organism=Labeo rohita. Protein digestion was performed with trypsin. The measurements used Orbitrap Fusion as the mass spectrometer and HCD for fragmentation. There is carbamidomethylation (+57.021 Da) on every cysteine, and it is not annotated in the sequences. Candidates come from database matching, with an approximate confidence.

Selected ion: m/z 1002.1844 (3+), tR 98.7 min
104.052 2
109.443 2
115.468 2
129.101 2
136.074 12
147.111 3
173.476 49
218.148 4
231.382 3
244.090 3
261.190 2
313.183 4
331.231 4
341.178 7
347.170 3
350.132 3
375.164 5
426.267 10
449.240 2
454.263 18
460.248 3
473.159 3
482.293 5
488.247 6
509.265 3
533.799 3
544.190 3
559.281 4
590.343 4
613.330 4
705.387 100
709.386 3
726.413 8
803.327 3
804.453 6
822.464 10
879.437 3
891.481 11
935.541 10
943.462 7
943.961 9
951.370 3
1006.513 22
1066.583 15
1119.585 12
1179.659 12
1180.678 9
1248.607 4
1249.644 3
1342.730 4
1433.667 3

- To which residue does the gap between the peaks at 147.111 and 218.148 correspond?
  The observed gap, 71.037, agrees with the residue mass of alanine (A), 71.037.

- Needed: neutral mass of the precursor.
  A neutral mass of 3003.531 Da follows from (m/z − 1.00728) × 3.

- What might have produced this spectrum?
  LPSGVPASLLMLYADNNEIDSVPGGYLAK [0.99]

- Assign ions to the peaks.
  705.387	y7
1006.513	y10
454.263	b5
1066.583	b11
136.074	Imm-Y
1179.659	b12
1119.585	y11
891.481	y9
822.464	b9
426.267	a5
935.541	b10
341.178	internal PSGV
488.247	internal PGGYL
804.453	y8
482.293	internal PASLL
375.164	internal PGGY
1342.730	b13
331.231	y3
613.330	internal PASLLM
559.281	internal PGGYLA
218.148	y2
147.111	y1
244.090	internal NE
709.386	b8
473.159	internal DNNE
350.132	internal YAD
509.265	internal PSGVPA
104.052	Imm-M
129.101	y1-H2O

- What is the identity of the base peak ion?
  m/z 705.387 = y7; the last 7 residues (PGGYLAK), charge 1+.

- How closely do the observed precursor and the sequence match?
  Compared with the calculated m/z (1002.1827), the error amounts to +1.7 ppm.

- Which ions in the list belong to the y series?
  y1, y2, y3, y7, y8, y9, y10 and y11.